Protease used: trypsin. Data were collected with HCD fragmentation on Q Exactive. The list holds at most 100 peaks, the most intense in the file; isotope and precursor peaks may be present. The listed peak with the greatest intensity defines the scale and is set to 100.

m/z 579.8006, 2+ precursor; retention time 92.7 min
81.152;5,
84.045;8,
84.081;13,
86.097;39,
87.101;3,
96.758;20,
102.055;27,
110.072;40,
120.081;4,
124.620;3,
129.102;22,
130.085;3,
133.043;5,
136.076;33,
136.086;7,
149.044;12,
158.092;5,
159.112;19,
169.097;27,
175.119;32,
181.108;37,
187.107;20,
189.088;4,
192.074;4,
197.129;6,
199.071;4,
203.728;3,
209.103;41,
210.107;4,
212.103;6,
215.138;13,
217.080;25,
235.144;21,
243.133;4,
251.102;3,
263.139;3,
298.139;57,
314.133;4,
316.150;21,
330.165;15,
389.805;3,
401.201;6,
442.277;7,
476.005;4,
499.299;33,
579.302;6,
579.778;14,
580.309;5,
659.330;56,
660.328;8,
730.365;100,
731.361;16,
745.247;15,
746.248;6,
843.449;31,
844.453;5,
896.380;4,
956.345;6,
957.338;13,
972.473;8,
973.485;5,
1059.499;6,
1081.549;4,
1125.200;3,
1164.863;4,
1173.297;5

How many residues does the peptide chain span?
It contains 11 residues.

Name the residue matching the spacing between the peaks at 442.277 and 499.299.
The separation is 57.022, consistent with glycine (G) at residue mass 57.021.

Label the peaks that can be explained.
175.119 -> y1, 442.277 -> y4, 499.299 -> y5, 659.330 -> y6, 330.165 -> y6(2+), 730.365 -> y7, 843.449 -> y8, 187.107 -> b2, 316.150 -> b3, 158.092 -> y1-NH3, 169.097 -> b2-H2O, 298.139 -> b3-H2O, 159.112 -> a2, 189.088 -> internal-SE-CO, 199.071 -> internal-SE-H2O, 215.138 -> internal-EI-CO, 217.080 -> internal-SE, 243.133 -> internal-EI, 401.201 -> internal-SEIA, 84.045 -> Imm-E-H2O, 86.097 -> Imm-L/I, 102.055 -> Imm-E, 133.043 -> Imm-C(cam), 87.101 -> Imm-L/I+i, 660.328 -> y6+i, 731.361 -> y7+i, 844.453 -> y8+i

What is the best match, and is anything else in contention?
VSEIAC[+57.0215]GPAVR
Reliability: almost certain, 99%

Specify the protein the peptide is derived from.
Methyltransferase domain-containing protein (TRIADDRAFT_56139, B3RXA4, Trichoplax adhaerens), residues 55 to 65.

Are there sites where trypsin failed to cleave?
None present.

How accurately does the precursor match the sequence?
Calculated m/z 579.8004 implies an error of +0.3 ppm.